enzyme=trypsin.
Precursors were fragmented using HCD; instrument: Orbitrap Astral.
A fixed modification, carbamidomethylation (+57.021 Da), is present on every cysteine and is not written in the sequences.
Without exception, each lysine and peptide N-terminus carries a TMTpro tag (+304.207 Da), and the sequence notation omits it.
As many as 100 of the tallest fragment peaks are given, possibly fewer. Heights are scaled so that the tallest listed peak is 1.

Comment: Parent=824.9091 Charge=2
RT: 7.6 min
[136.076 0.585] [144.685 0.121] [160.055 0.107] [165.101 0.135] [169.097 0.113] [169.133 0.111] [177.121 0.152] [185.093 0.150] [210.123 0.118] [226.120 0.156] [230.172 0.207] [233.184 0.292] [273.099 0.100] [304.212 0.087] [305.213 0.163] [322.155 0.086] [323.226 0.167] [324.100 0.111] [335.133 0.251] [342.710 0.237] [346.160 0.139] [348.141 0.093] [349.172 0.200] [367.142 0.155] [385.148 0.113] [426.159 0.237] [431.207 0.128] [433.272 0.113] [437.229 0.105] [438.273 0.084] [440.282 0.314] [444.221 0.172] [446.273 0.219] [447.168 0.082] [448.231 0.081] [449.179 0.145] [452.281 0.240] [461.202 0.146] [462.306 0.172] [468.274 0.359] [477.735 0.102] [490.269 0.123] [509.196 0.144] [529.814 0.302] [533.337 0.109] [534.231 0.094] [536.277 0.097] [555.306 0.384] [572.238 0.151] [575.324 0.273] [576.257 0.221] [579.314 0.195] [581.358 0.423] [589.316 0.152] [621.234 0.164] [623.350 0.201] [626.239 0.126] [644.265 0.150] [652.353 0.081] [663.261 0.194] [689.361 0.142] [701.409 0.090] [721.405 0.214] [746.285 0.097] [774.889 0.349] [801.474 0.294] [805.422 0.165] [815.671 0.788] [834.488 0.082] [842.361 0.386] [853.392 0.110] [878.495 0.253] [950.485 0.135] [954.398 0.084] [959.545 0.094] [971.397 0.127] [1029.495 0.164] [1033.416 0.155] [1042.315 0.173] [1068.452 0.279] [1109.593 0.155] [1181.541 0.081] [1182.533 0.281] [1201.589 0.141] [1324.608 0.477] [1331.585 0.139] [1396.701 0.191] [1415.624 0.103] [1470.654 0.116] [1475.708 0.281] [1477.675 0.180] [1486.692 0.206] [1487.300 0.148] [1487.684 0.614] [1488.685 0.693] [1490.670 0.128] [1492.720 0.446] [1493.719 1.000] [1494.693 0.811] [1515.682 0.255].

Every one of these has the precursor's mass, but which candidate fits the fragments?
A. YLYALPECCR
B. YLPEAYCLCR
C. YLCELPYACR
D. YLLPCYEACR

B - YLPEAYCLCR.

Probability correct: 99%
Assigned peaks: 136.076 -> immonium Y; 581.358 -> b2+; 842.361 -> y6+; 468.274 -> b1+; 440.282 -> a1+; 1068.452 -> y8+; 878.495 -> b5+; 305.213 -> tag ion; 1201.589 -> b7+; 431.207 -> y3-NH3+; 971.397 -> y7+; 448.231 -> y3+; 1181.541 -> y9+